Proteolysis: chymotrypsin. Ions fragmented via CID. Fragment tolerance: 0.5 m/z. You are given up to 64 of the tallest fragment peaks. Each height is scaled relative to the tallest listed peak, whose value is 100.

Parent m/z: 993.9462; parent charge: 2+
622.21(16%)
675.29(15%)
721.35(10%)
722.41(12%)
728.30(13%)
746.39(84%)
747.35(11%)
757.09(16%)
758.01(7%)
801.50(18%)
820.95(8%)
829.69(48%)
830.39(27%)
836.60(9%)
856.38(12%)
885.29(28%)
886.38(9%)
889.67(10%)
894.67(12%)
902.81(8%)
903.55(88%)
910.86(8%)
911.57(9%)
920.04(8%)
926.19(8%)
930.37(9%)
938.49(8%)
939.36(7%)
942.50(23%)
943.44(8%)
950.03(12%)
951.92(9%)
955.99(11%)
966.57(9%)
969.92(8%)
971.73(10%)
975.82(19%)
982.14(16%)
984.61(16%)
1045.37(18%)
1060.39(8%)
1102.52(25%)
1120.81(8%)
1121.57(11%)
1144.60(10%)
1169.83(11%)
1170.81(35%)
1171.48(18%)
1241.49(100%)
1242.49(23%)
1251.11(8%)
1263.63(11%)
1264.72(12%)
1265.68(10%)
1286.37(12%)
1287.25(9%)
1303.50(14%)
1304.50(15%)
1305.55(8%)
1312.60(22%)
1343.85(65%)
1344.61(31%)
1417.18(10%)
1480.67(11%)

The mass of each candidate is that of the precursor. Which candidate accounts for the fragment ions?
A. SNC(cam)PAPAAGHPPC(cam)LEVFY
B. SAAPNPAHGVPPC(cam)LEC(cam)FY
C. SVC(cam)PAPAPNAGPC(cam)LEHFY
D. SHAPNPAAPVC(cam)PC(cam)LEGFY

Option D. Number of matched b and y ions: 5 for A, 7 for B, 6 for C and 14 for D.

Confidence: firm
Peaks accounted for: y10 1241.49, b17++ 903.55, b8 746.39, y7 885.29, b11 1102.52, b10 942.50, y10 iso1 1242.49, y11 1312.60, y8 1045.37, b7 675.29, b8-H2O 728.30, y13 1480.67, b8 iso1 747.35, y9 1144.60, y7 iso1 886.38, b10 iso1 943.44